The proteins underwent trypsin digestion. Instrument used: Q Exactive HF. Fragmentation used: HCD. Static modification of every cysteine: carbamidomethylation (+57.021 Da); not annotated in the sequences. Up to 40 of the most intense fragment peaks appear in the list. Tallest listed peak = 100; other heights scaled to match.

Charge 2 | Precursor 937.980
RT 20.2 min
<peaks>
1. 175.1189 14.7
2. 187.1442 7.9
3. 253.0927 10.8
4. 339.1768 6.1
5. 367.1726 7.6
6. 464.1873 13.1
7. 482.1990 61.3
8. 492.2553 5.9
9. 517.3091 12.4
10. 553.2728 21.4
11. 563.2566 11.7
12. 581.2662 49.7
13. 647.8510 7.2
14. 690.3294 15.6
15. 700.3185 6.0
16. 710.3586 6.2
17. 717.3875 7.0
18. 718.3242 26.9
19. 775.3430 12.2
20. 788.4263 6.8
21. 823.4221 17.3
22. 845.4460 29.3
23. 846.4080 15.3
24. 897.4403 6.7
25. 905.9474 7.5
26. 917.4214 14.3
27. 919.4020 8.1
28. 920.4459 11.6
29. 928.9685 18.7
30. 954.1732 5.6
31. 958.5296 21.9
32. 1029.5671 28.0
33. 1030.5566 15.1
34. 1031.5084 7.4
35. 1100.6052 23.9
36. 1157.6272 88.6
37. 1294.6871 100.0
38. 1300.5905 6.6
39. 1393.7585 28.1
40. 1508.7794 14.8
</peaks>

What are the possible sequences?
AGTHDVHGAALGAAEVAATR, 99%

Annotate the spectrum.
1294.6871 is y14, 1157.6272 is y13, 482.1990 is b5, 581.2662 is b6, 845.4460 is y9, 1393.7585 is y15, 1029.5671 is y11, 718.3242 is b7, 1100.6052 is y12, 958.5296 is y10, 553.2728 is a6, 928.9685 is parent-H2O++, 823.4221 is y17++, 690.3294 is a7, 1508.7794 is y16, 175.1189 is y1, 917.4214 is b10, 464.1873 is b5-H2O, 517.3091 is y5, 775.3430 is b8, 563.2566 is b6-H2O, 253.0927 is HD internal, 367.1726 is b4, 647.8510 is y14++, 717.3875 is y7, 788.4263 is y8, 339.1768 is a4, 700.3185 is b7-H2O

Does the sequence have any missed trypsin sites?
No missed sites.

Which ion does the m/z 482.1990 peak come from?
m/z 482.1990 is due to b5, that is, the first 5 residues (AGTHD), charge 1+.

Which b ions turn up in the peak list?
b4, b5, b6, b7, b8 and b10.